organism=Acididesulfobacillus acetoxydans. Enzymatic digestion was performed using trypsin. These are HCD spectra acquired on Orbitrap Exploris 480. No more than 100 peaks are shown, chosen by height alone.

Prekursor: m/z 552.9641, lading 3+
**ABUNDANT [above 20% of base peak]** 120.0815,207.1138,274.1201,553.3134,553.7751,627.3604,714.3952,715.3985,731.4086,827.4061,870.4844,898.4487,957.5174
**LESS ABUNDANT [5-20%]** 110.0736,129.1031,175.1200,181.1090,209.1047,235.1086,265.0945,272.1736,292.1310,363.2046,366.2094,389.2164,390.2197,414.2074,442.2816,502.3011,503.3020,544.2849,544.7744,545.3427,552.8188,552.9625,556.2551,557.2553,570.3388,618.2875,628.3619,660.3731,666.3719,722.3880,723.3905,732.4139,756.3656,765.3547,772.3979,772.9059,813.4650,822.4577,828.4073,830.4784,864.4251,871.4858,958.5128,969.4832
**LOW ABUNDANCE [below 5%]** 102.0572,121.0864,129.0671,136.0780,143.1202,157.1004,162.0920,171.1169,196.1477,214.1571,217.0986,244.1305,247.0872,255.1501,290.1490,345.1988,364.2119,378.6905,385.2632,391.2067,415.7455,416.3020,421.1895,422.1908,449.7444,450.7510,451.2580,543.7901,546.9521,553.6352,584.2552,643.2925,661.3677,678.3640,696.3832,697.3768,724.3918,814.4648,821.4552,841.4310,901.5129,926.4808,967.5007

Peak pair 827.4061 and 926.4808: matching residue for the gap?
The gap is 99.0747, which matches valine (V), residue mass 99.0684.

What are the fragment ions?
714.3952 → y6-NH3
715.3985 → y6-NH3 iso1
731.4086 → y6
827.4061 → b8
552.9625 → p+++
660.3731 → y5
175.1200 → y1
772.3979 → y14++
756.3656 → b7
813.4650 → y7-NH3
828.4073 → b8 iso1
732.4139 → y6 iso1
414.2074 → b8++
545.3427 → y4
772.9059 → y14++ iso1
830.4784 → y7
366.2094 → y6++
901.5129 → y8
926.4808 → b9
416.3020 → y3
814.4648 → y7-NH3 iso1
415.7455 → y7++
102.0572 → Imm-E
378.6905 → b7++
143.1202 → a2
171.1169 → b2
546.9521 → p-H2O+++

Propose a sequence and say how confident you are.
{"IGDRNAEAVADELKR": 0.99}
Probably co-isolated: HAGYGLGFER, charge 2, m/z 553.78; its peaks: b2 209.1047, y6 678.3640, y7 841.4310, y8 898.4487, y9 969.4832